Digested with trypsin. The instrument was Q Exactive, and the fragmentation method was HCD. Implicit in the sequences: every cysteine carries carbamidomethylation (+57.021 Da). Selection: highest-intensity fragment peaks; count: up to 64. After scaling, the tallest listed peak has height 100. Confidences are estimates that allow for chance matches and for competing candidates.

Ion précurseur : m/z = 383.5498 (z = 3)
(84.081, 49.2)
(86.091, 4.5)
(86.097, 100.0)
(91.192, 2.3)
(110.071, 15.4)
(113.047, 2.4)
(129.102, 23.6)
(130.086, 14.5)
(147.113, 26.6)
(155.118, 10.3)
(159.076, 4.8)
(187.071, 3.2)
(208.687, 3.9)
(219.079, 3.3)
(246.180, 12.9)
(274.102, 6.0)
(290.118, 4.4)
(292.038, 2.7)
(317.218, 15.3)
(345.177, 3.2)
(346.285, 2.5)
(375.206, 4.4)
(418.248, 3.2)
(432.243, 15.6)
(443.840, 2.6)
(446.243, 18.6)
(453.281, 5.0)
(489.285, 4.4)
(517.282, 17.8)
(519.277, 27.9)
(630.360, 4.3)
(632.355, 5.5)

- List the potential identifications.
  KVM[Oxidation]AALSN[Deamidated]AVK, probability 99%

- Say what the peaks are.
  84.081 = imm. K-NH3, 86.097 = imm. L/I, 129.102 = y_1-H2O, 130.086 = y_1-NH3, 147.113 = y_1, 159.076 = int N[Deamidated]A-CO, 187.071 = int N[Deamidated]A, 219.079 = int M[Oxidation]A, 246.180 = y_2, 274.102 = int SN[Deamidated]A, 290.118 = int M[Oxidation]AA, 317.218 = y_3, 375.206 = b_3, 418.248 = a_4, 432.243 = y_4, 446.243 = b_4, 453.281 = b_5-CH4SO, 489.285 = a_5, 517.282 = b_5, 519.277 = y_5, 630.360 = b_6, 632.355 = y_6

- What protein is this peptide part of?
  Hemoglobin alpha, subunit D (HBAD, A0A674HCY7), residues 61 to 71.

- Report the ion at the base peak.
  At m/z 86.097: imm. L/I, corresponding to the immonium ion of leucine or isoleucine.

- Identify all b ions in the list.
  b3, b4, b5 and b6.

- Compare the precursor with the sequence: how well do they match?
  Error in ppm: +0.4 (calculated m/z 383.5496).